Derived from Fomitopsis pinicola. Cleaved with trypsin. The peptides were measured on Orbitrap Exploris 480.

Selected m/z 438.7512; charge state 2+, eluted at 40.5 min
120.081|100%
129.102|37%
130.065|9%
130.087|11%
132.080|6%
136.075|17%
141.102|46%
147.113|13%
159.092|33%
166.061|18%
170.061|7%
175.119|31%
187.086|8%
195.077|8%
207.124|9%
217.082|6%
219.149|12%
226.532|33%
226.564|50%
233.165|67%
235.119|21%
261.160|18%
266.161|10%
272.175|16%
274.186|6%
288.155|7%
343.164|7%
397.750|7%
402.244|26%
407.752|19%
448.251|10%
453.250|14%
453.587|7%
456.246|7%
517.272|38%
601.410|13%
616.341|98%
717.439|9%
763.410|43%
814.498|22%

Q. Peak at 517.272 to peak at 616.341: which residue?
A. The distance between the peaks is 99.069, which fits the residue mass of valine (V), 99.068.

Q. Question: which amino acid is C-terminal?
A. It is arginine (R).

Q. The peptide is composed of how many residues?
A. The peptide is 7 residues long.

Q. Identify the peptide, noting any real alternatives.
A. LFVDQVR (0.99)

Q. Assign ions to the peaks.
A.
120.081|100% imm. F
129.102|37% unassigned
130.065|9% unassigned
130.087|11% unassigned
132.080|6% unassigned
136.075|17% unassigned
141.102|46% unassigned
147.113|13% unassigned
159.092|33% unassigned
166.061|18% unassigned
170.061|7% unassigned
175.119|31% y1
187.086|8% unassigned
195.077|8% unassigned
207.124|9% unassigned
217.082|6% unassigned
219.149|12% unassigned
226.532|33% unassigned
226.564|50% unassigned
233.165|67% a2
235.119|21% unassigned
261.160|18% b2
266.161|10% unassigned
272.175|16% unassigned
274.186|6% y2
288.155|7% unassigned
343.164|7% unassigned
397.750|7% unassigned
402.244|26% y3
407.752|19% unassigned
448.251|10% unassigned
453.250|14% unassigned
453.587|7% unassigned
456.246|7% unassigned
517.272|38% y4
601.410|13% unassigned
616.341|98% y5
717.439|9% unassigned
763.410|43% y6
814.498|22% unassigned

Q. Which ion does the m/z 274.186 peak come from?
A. Assignment for m/z 274.186: y2, i.e. the last 2 residues (VR), charge 1+.